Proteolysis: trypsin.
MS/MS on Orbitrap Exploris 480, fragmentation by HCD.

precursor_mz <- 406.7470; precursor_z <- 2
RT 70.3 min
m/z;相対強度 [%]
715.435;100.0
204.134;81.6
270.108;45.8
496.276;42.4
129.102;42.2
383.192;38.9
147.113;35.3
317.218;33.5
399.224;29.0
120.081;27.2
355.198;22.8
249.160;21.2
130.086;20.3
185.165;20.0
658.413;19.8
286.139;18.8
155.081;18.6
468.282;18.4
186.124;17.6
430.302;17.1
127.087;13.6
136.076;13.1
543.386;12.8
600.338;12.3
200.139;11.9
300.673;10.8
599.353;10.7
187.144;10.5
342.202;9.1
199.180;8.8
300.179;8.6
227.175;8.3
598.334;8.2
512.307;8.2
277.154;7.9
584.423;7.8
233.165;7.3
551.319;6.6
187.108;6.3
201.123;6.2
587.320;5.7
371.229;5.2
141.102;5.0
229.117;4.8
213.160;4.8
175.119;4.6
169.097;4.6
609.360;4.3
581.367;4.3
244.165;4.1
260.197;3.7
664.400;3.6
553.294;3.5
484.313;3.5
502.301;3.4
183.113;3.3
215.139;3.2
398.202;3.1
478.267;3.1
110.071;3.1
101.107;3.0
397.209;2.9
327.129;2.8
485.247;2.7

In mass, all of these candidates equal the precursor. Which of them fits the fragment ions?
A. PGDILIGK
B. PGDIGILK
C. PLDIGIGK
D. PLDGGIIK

Candidate A: PGDILIGK. How many b and y ions match? 12 for A, 10 for B, 7 for C and 7 for D.

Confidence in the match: 0.99
What each peak is: 147.113 y1 +K, 204.134 y2 +G, 317.218 y3 +I, 430.302 y4 +L, 543.386 y5 +I, 658.413 y6 +D, 715.435 y7 +G, 155.081 b2 +PG, 270.108 b3 +D, 383.192 b4 +I, 496.276 b5 +L, 609.360 b6 +I, 129.102 y1-18, 130.086 y1-17, 186.124 y2-18, 187.108 y2-17, 478.267 b5-18, 127.087 a2, 355.198 a4, 468.282 a5, 581.367 a6, 199.180 IL-28 internal, 201.123 DI-28 internal, 227.175 IL internal, 229.117 DI internal, 286.139 GDI internal, 342.202 DIL internal, 399.224 GDIL internal, 101.107 imm(K)